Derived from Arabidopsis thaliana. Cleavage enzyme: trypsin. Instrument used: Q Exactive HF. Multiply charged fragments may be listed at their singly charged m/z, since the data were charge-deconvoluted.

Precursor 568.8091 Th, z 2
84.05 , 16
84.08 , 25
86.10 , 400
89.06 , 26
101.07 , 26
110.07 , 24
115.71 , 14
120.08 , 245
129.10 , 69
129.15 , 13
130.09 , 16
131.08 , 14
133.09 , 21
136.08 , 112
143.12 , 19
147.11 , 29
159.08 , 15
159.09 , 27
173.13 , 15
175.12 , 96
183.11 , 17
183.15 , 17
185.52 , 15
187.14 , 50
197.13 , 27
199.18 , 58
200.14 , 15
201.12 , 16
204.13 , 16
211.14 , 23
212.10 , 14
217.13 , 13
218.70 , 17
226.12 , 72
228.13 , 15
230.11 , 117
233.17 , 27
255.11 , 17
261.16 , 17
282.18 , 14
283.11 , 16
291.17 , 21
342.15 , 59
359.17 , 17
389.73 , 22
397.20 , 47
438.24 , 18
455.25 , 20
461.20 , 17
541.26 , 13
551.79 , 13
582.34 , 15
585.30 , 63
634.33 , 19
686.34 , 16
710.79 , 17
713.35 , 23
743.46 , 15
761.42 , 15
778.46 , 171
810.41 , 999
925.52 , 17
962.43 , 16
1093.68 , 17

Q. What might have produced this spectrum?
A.
#1 QVVPQFFSGK [99%]

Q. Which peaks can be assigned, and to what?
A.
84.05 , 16 [immonium Q-NH3]
84.08 , 25 [immonium K-NH3]
86.10 , 400 [n/a]
89.06 , 26 [n/a]
101.07 , 26 [a1]
110.07 , 24 [n/a]
115.71 , 14 [n/a]
120.08 , 245 [immonium F]
129.10 , 69 [y1-H2O]
129.15 , 13 [n/a]
130.09 , 16 [y1-NH3]
131.08 , 14 [n/a]
133.09 , 21 [n/a]
136.08 , 112 [n/a]
143.12 , 19 [n/a]
147.11 , 29 [y1]
159.08 , 15 [n/a]
159.09 , 27 [n/a]
173.13 , 15 [n/a]
175.12 , 96 [n/a]
183.11 , 17 [n/a]
183.15 , 17 [n/a]
185.52 , 15 [n/a]
187.14 , 50 [n/a]
197.13 , 27 [internal VP]
199.18 , 58 [n/a]
200.14 , 15 [a2]
201.12 , 16 [n/a]
204.13 , 16 [y2]
211.14 , 23 [n/a]
212.10 , 14 [n/a]
217.13 , 13 [n/a]
218.70 , 17 [n/a]
226.12 , 72 [internal PQ]
228.13 , 15 [b2]
230.11 , 117 [n/a]
233.17 , 27 [n/a]
255.11 , 17 [n/a]
261.16 , 17 [n/a]
282.18 , 14 [n/a]
283.11 , 16 [n/a]
291.17 , 21 [y3]
342.15 , 59 [n/a]
359.17 , 17 [n/a]
389.73 , 22 [n/a]
397.20 , 47 [y7-NH3++]
438.24 , 18 [y4]
455.25 , 20 [y8++]
461.20 , 17 [n/a]
541.26 , 13 [n/a]
551.79 , 13 [n/a]
582.34 , 15 [n/a]
585.30 , 63 [y5]
634.33 , 19 [n/a]
686.34 , 16 [n/a]
710.79 , 17 [n/a]
713.35 , 23 [y6]
743.46 , 15 [n/a]
761.42 , 15 [n/a]
778.46 , 171 [n/a]
810.41 , 999 [y7]
925.52 , 17 [n/a]
962.43 , 16 [n/a]
1093.68 , 17 [n/a]

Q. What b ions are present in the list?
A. b2.

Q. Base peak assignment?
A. The peak at m/z 810.41 comes from y7, that is, the last 7 residues (PQFFSGK), charge 1+.

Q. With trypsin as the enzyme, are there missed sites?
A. None present.